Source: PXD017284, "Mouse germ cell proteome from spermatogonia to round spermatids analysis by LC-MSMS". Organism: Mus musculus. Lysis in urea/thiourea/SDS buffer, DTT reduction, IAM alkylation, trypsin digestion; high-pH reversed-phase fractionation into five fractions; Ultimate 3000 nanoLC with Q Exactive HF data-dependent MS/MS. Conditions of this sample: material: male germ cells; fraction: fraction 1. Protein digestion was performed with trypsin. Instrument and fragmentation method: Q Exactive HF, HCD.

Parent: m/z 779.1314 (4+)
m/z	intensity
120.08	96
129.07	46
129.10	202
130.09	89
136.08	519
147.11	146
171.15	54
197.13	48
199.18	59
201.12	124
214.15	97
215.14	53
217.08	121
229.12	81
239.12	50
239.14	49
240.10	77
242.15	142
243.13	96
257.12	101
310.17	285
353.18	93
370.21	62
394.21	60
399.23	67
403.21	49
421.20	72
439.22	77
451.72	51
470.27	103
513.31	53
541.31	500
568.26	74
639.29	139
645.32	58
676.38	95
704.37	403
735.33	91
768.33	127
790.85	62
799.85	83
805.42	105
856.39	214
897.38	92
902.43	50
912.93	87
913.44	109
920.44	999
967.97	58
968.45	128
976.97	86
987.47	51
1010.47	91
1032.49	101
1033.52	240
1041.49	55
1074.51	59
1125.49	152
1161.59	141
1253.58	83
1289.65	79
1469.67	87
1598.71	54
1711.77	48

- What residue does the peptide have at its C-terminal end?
  Lysine, K.

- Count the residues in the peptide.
  Length: 26 residues.

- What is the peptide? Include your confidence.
  RLEAAYTDLQQILESEKDLEEAEEYK
Reliability: firm

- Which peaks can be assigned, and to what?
  b8+ = 920.44, imm. Y = 136.08, b5+ = 541.31, b6+ = 704.37, y2+ = 310.17, b9+ = 1033.52, y14++ = 856.39, y1-H2O+ = 129.10, y9+ = 1125.49, y1+ = 147.11, int. LQ = 242.15, b10+ = 1161.59, y5+ = 639.29, y16-NH3++ = 968.45, y6+ = 768.33, int. DL-CO = 201.12, int. TD = 217.08, y15++ isotope = 913.44, b7+ = 805.42, b4+ = 470.27, y17-NH3++ = 1032.49, int. QQ = 257.12, int. LQ-CO = 214.15, int. LE = 243.13, a6+ = 676.38, y7+ = 897.38, y12++ = 735.33, y8+ = 1010.47, y1-NH3+ = 130.09, y15++ = 912.93, y12+ = 1469.67, y16++ = 976.97, y10+ = 1253.58, y13++ = 799.85, int. DL = 229.12, b11+ = 1289.65, y3+ = 439.22, y4+ = 568.26, y3-H2O+ = 421.20, b3+ = 399.23, int. LQQ = 370.21, y13-H2O++ = 790.85, b7-H2O++ = 394.21, b11++ = 645.32, y16-H2O++ = 967.97, y13+ = 1598.71, int. LE-CO = 215.14, a5+ = 513.31, b8-H2O++ = 451.72, b8-H2O+ = 902.43, b7++ = 403.21, y14+ = 1711.77

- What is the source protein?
  Tubulin-specific chaperone A (Tbca, P48428), residues 70 to 95.

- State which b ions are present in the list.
  b3, b4, b5, b6, b7, b8, b9, b10 and b11.